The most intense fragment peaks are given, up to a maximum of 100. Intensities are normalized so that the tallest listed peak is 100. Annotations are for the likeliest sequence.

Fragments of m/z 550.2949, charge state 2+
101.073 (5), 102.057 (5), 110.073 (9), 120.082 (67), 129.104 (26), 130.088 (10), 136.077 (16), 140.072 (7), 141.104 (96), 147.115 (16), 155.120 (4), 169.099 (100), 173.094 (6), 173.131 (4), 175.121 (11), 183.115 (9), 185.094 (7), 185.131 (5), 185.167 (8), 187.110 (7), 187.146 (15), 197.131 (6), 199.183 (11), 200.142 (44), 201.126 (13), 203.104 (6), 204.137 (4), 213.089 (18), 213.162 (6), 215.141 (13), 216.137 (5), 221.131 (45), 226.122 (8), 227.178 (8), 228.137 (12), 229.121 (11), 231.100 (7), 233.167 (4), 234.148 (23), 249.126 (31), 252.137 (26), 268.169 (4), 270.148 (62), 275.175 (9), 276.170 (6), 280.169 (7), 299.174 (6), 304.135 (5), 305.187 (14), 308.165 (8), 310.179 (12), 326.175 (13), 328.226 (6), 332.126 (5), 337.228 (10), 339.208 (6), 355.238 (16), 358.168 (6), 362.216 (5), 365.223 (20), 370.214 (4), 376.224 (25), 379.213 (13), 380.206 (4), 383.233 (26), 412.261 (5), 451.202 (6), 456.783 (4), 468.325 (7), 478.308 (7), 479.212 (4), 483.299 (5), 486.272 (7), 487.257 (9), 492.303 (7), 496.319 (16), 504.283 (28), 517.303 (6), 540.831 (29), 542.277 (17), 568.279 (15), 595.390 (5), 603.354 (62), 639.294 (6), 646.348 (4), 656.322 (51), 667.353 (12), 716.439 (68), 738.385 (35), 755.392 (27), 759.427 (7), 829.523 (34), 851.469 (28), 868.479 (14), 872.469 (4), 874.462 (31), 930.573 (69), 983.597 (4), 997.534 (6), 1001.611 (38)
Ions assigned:
a(1)+ 102.057
immonium F 120.082
immonium Y 136.077
y(1)+ 175.121
a(2)+ 203.104
b(2)-H2O+ 213.089
b(2)+ 231.100
b(3)-H2O+ 326.175
y(3)+ 379.213
y(4)+ 542.277
y(5)-NH3+ 639.294
y(5)+ 656.322
y(6)+ 755.392
y(7)+ 868.479
Ranked matches:
1) ETLVNYGFR isolated at M+1 (probable, 90%)
Modified residues: none
Elemental formula: C50H75N13O15
Calculated mass: 1097.5506 Da
Probably co-isolated: TFIAVYETR [z=2] - b(2)+ 249.126, y(2)+ 276.170, y(4)+ 568.279, y(5)+ 667.353, y(6)+ 738.385, y(7)+ 851.469

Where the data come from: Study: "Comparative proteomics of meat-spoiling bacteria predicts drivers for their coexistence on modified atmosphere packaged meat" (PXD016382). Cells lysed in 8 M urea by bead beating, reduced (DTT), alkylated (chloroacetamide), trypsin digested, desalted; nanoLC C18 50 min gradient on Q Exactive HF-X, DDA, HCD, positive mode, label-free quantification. Recorded for this sample: material: bacterial cells; medium: meat simulation medium; time: exponential growth phase. The protease used was trypsin. How were the spectra acquired? On Q Exactive HF-X, using HCD.